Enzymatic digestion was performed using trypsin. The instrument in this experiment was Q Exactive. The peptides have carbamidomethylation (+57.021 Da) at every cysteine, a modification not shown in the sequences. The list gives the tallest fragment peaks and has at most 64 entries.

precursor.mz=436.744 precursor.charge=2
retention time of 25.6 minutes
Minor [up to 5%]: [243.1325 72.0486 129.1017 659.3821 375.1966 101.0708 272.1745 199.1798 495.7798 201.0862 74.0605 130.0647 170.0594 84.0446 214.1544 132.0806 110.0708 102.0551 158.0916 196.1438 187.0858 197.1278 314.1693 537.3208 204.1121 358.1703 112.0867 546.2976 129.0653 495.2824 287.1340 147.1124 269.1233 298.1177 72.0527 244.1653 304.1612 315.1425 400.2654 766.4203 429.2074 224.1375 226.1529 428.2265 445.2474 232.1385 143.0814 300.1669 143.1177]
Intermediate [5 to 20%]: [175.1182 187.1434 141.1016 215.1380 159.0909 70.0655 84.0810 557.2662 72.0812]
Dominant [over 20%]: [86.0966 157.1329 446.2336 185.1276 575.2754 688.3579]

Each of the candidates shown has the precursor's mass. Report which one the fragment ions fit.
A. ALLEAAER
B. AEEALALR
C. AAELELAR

A = ALLEAAER. Match counts for b and y ions: 7 for A, 2 for B and 2 for C.

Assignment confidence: confident, 99%
Assignments:
84.0446 immonium E-H2O
86.0966 immonium L/I
102.0551 immonium E
112.0867 immonium R-NH3
143.0814 internal AA
157.1329 a2
158.0916 y1-NH3
175.1182 y1
185.1276 b2
201.0862 internal EA
215.1380 internal LE-CO
243.1325 internal LE
287.1340 y2-NH3
304.1612 y2
314.1693 internal LEA
358.1703 y3-NH3
375.1966 y3
428.2265 precursor-NH3++
429.2074 y4-NH3
446.2336 y4
557.2662 y5-H2O
575.2754 y5
688.3579 y6